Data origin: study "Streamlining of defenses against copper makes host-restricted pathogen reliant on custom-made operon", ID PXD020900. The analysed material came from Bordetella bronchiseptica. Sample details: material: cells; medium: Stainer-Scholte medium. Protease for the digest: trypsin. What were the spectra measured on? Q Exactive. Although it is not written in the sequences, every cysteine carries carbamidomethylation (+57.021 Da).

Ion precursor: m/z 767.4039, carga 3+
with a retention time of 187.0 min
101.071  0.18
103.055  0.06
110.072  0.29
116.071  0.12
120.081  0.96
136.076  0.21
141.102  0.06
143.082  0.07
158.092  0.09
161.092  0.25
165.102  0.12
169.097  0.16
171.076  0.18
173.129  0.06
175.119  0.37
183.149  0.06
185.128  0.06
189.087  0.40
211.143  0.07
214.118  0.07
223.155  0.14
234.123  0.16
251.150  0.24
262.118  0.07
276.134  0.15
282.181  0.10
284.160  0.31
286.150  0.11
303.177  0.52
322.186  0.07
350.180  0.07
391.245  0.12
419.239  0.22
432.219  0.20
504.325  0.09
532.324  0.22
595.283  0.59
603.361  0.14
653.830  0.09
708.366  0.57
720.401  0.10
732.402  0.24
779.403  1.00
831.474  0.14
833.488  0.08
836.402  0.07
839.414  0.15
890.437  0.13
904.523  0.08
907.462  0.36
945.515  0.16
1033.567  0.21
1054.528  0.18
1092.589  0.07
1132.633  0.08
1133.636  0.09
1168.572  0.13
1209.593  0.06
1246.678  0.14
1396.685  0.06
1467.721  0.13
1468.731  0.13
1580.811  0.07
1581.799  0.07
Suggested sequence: TSLPALHLAEVNFQALYEQR (prob. 99%)
Modified residues: none
Calculated monoisotopic mass: 2299.1961 Da
Precursor error: -2.7 ppm
Intensity explained: 85%
Backbone bonds with an ion: 14 of 19
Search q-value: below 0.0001
Protein: Protein-export protein SecB (secB, Q7WQN5)
Protein positions: 128-147
Species: Bordetella bronchiseptica
Neutral mass: 2299.190 Da
Order not fixed by the main ion series: T1-S2, L3-H7
Explained peaks: [(101.071, "immonium Q"), (110.072, "immonium H"), (120.081, "immonium F"), (136.076, "immonium Y"), (141.102, "int. PA-CO"), (158.092, "y1-NH3+"), (161.092, "a2+"), (169.097, "int. PA"), (171.076, "b2-H2O+"), (175.119, "y1+"), (183.149, "int. LP-CO"), (185.128, "int. AL"), (189.087, "b2+"), (211.143, "int. LP"), (214.118, "int. VN"), (223.155, "int. LH-CO"), (234.123, "int. NF-CO"), (251.150, "int. LH"), (262.118, "int. NF"), (276.134, "int. FQ"), (282.181, "int. LPA"), (284.160, "b3-H2O+"), (286.150, "y2-NH3+"), (303.177, "y2+"), (322.186, "int. ALH"), (419.239, "int. PALH"), (432.219, "y3+"), (532.324, "int. PALHL"), (595.283, "y4+"), (603.361, "int. PALHLA"), (708.366, "y5+"), (720.401, "b7+"), (779.403, "y6+"), (833.488, "b8+"), (890.437, "y7-NH3+"), (904.523, "b9+"), (907.462, "y7+"), (1033.567, "b10+"), (1054.528, "y8+"), (1132.633, "b11+"), (1133.636, "b11+ 13C"), (1168.572, "y9+"), (1246.678, "b12+"), (1396.685, "y11+"), (1467.721, "y12+"), (1468.731, "y12+ 13C"), (1580.811, "y13+")]